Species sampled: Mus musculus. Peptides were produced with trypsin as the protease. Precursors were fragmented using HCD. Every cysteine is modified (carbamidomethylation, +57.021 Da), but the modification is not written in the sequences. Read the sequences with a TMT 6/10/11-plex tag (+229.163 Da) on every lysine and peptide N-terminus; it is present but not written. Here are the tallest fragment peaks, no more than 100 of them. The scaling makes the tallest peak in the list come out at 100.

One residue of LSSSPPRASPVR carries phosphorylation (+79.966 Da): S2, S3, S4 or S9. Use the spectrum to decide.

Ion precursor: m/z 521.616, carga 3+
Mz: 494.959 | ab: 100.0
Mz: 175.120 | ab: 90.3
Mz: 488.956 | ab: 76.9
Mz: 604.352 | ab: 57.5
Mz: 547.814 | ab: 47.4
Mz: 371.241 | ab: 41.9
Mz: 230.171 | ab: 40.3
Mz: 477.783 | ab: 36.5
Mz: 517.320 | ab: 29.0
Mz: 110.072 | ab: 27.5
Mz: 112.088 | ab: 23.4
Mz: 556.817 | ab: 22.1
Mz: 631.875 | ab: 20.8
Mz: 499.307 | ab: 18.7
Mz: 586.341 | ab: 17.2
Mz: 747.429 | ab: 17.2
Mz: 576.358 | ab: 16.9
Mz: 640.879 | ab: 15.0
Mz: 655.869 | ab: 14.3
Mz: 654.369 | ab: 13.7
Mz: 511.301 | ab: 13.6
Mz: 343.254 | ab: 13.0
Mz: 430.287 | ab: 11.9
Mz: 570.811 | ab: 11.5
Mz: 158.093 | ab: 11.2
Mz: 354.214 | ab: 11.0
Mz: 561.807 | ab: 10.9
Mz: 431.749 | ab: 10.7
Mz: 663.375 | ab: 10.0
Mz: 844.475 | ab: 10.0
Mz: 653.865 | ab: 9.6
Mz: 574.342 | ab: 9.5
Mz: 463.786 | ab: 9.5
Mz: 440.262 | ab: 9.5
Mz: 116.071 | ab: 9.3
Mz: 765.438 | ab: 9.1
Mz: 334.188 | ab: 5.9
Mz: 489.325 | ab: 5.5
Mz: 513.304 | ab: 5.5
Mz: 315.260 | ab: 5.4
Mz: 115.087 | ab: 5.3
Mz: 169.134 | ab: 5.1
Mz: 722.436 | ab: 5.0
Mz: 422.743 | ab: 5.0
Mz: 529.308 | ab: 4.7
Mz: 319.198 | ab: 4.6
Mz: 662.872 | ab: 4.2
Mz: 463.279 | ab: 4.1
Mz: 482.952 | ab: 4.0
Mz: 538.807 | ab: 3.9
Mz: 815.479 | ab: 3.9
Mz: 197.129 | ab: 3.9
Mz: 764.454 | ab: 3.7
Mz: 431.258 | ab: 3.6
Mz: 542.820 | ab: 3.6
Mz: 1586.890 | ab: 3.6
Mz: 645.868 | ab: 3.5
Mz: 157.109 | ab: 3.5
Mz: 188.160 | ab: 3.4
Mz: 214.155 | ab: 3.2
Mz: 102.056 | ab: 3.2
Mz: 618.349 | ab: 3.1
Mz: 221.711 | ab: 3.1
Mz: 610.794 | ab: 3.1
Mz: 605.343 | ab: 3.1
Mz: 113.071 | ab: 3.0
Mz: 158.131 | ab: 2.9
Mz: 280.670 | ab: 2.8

Checked against b7++ at 477.783, b8++ at 513.304 and b4 at 604.352: S9 fits, no fit for S4. It is S9, and not S3, that fits b7++ at 477.783, b3 at 517.320 and b4 at 604.352. Agreement with b7++ at 477.783, b3 at 517.320 and b4 at 604.352 is found for S9 but not for S2. S9 is the site: LSSSPPRAS(ph)PVR.

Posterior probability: 0.99
Peaks accounted for: y1 = 175.120, precursor-H3PO4+++ = 488.956, b4 = 604.352, b9-H3PO4++ = 547.814, y3 = 371.241, cleaved tag = 230.171, b7++ = 477.783, b3 = 517.320, imm(R-NH3) = 112.088, b3-H2O = 499.307, b4-H2O = 586.341, a4 = 576.358, y5-H3PO4 = 511.301, b1 = 343.254, b2 = 430.287, y1-NH3 = 158.093, y3-NH3 = 354.214, y11-H3PO4++ = 561.807, y4-H3PO4 = 440.262, a3 = 489.325, b8++ = 513.304, a1 = 315.260, internal PV-CO = 169.134, internal PV = 197.129, y7-H3PO4 = 764.454, y8-H3PO4++ = 431.258, b11-H3PO4++ = 645.868, y1-H2O = 157.109, y11++ = 610.794